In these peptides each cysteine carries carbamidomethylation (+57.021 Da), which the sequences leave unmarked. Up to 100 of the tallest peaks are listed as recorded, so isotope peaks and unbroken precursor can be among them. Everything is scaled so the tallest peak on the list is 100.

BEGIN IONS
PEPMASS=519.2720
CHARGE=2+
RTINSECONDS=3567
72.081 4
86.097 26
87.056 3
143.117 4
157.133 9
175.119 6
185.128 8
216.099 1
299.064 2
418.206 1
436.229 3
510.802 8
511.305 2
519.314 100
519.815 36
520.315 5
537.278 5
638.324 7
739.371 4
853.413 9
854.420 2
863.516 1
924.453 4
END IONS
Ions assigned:
- y1 +R, 175.119
- y4 +FGG, 436.229
- y5 +T, 537.278
- y6 +T, 638.324
- y7 +T, 739.371
- y8 +N, 853.413
- y9 +A, 924.453
- b2 +IA, 185.128
- y8-H2O++, 418.206
- a2, 157.133
- int(NT), 216.099
- Imm-L/I, 86.097
- Imm-N, 87.056
- y8 isotope, 854.420
Call: IANTTTFGGR [0.99]
Molecular formula: C44H72N14O15
Calculated mass: 1036.5302 Da
Error: -0.7 ppm
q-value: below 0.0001

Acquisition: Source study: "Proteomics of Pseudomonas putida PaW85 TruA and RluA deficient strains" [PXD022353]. Sample source (organism): Pseudomonas putida KT2440. Conditions of this sample: strain: PaW85 (KT2440 isogenic); material: whole cells; genotype: truA deletion; medium: M9 glucose + casamino acids; time: mid-log phase. The digest was prepared with trypsin. Run on LTQ Orbitrap XL.